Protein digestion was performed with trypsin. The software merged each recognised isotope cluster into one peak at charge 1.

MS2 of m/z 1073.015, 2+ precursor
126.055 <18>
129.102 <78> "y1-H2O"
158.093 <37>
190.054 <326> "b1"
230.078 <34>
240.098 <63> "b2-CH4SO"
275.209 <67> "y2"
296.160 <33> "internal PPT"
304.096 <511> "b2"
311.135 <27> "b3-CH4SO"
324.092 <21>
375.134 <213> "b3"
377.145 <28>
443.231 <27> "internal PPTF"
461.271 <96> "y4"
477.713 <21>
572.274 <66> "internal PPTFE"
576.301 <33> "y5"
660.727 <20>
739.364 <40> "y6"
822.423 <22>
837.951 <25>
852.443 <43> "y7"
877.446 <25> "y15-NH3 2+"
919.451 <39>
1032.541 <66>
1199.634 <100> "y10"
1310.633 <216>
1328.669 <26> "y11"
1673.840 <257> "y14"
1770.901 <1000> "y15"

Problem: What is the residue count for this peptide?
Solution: A total of 18 residues.

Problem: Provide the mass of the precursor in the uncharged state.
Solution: M = (m/z − 1.00728) × 2 = 2144.015 Da.

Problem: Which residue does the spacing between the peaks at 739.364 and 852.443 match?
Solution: The gap amounts to 113.079; the matching residue is leucine or isoleucine (L/I) at residue mass 113.084.

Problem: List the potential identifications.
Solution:
#1 (ac)-M(ox)NAPPTFESFLLYDGEKK - 99%

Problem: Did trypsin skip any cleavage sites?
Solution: 1, on the C-terminal side of K17.

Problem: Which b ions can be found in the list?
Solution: b1, b2 and b3.

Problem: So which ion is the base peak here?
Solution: m/z 1770.901 corresponds to y15, i.e. the last 15 residues (PPTFESFLLYDGEKK), charge 1+.